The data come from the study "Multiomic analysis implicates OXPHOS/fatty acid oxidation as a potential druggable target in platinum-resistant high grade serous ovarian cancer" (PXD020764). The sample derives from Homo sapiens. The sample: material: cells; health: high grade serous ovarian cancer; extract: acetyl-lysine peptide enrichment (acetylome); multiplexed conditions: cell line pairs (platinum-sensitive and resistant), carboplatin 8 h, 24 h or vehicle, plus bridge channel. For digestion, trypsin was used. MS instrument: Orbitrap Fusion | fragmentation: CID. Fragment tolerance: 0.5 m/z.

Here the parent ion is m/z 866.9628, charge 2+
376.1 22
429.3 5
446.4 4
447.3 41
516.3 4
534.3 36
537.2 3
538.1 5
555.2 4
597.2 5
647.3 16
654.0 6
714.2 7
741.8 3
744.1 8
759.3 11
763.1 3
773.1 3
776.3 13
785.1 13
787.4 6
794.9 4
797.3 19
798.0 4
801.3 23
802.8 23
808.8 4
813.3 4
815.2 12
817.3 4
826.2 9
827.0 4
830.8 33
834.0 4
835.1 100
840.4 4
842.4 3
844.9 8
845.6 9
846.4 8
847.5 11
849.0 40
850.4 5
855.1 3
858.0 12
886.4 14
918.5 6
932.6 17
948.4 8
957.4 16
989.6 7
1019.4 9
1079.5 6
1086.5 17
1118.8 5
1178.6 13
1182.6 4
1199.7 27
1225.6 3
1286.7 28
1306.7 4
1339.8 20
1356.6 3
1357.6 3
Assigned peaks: y1 +K[+229.1629] (376.1), y2 +A (447.3), y3 +S (534.3), y4 +L (647.3), y5 +E (776.3), y6 +A (847.5), y7 +A (918.5), y8 +A (989.6), y9 +E (1118.8), y13²⁺ (802.8), b6 (744.1), b7 +A (815.2), b8 +A (886.4), b9 +A (957.4), b10 +E (1086.5), b12 +LS (1286.7), b5-H2O (597.2), b7-H2O (797.3), b11-NH3 (1182.6), a7 (787.4), b11 or y10-H2O (1199.7), precursor-H2O²⁺ (858.0)
Plausible peptides: {"[+42.0106]-SEK[+42.0106]SVEAAAELSAK[+229.1629]": "99%"}
PTMs: acetylation on the N-terminus, acetylation on K3 and a TMT 6/10/11-plex tag on K14 | Monoisotopic mass: 1731.9094 Da | Matched intensity: 44% | Bonds covered: 10 of 13 | Source protein: Parathymosin (PTMS, P20962) | Stretches of unproven order: E2-V5